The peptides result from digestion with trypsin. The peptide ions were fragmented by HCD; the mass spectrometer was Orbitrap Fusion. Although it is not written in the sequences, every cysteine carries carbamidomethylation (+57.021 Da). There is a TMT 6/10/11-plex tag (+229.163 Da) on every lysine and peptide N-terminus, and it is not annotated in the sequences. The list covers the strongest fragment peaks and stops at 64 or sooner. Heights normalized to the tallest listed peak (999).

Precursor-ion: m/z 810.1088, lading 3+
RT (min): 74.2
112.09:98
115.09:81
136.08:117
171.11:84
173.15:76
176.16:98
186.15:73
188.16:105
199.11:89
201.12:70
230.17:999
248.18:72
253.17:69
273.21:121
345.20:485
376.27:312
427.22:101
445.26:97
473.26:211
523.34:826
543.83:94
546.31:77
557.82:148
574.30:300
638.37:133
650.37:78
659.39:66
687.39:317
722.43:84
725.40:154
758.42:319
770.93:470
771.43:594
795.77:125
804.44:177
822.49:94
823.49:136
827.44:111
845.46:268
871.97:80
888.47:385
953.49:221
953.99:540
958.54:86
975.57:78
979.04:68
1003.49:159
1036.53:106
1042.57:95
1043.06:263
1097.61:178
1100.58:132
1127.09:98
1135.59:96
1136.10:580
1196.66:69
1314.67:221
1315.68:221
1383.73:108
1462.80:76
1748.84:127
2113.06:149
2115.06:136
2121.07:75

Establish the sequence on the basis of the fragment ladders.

Converting the precursor at m/z 810.1088 (3+) to neutral mass gives 2427.305 Da.

y series | from C-terminus | start H2O + H+ (19.018):
y1 376.27: +357.25 = K(+229.16)
y2 523.34: +147.07 = F
y3 638.37: +115.03 = D
y4 725.40: +87.03 = S
y5 888.47: +163.07 = Y
y6 1003.49: +115.02 = D
y 1314.67: +311.18 = unidentified residues
Beyond the last y ion, up to the whole peptide (MH+): 1113.64 = unidentified residues

b ladder from the N-terminus, baseline proton = 1.007:
b1 345.20: +344.19 = D with the terminal +229.16
b2 473.26: +128.06 = Q
b3 574.30: +101.04 = T
b4 687.39: +113.09 = L/I
b5 758.42: +71.03 = A
b6 845.46: +87.04 = S
b7 958.54: +113.08 = L/I

From b 958.54, y 1314.67 and the neutral mass: 156.11 = R

Reading, N- to C-terminus: DQTLASLR(311.18 Da)DYSDFK (unresolved stretches are given as masses). L stands for leucine or isoleucine, which have the same mass.

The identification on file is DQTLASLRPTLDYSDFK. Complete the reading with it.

PTL weighs 311.185, for the gap of 311.18.
Total: 2427.305 Da calculated, 2427.305 Da from the precursor.

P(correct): 0.99
Labelled peaks: R-NH3 immonium 112.09; Y immonium 136.08; PT-CO internal 171.11; PT internal 199.11; SL internal 201.12; intact tag 230.17; b1 345.20; y1 376.27; PTLD internal 427.22; a2 445.26; b2 473.26; y2 523.34; a3 546.31; b8(2+) 557.82; b3 574.30; y3 638.37; a4 659.39; b4 687.39; y4 725.40; b5 758.42; b12(2+) 770.93; b12(2+) 13C 771.43; p-NH3(3+) 804.44; b6-H2O 827.44; b6 845.46; y5 888.47; b15(2+) 953.49; b7 958.54; y6 1003.49; y16(2+) 1042.57; b8-NH3 1097.61; y9 1314.67; y9 13C 1315.68